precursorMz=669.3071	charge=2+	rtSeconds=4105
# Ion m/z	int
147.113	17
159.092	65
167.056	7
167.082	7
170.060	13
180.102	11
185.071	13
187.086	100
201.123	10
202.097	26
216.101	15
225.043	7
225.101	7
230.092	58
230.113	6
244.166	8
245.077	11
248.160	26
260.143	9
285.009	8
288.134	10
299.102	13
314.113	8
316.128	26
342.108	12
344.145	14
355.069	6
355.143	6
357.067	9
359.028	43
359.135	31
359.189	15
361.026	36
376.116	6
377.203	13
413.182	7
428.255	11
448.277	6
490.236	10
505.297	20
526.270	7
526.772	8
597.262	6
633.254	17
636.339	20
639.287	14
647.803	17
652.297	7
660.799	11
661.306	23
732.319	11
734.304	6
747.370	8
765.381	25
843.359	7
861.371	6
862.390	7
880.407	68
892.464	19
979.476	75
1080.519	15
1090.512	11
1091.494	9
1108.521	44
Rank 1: [Carbamyl]-WEVDEMKETK
Certainty: 0.70
Measured neutral mass: 1336.600 Da
Assigned peaks: y8 (979.476), y7 (880.407), imm W (159.092), b1 (230.092), y9 (1108.521), b2 (359.135), y2 (248.160), a1 (202.097), y6 (765.381), y5 (636.339), y4 (505.297), y1 (147.113), y3-H2O (359.189), int(EVD) (344.145), y3 (377.203), int(DE) (245.077), y9-H2O (1090.512), parent-NH3++ (660.799), y8++ (490.236), y9-NH3 (1091.494), int(MK) (260.143), y6-H2O (747.370), y7-H2O (862.390), int(DEM) (376.116)

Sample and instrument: The sample was obtained from Rattus norvegicus. The study asks how the activated GLP-1 receptor in pancreatic beta cells links to mitochondrial remodelling. Anti-FLAG co-immunoprecipitates from rat INS-1 832/3 cells stably expressing SNAP/FLAG-tagged human GLP-1R were analysed by label-free LC-MS/MS to define receptor interactors under vehicle versus brief agonist stimulation. Experimental condition: material: beta cell line (insulinoma cells); extract: anti-FLAG co-immunoprecipitate, on-bead tryptic digest. Peptides were generated by digestion with trypsin. How were the spectra acquired? On Q Exactive, using HCD.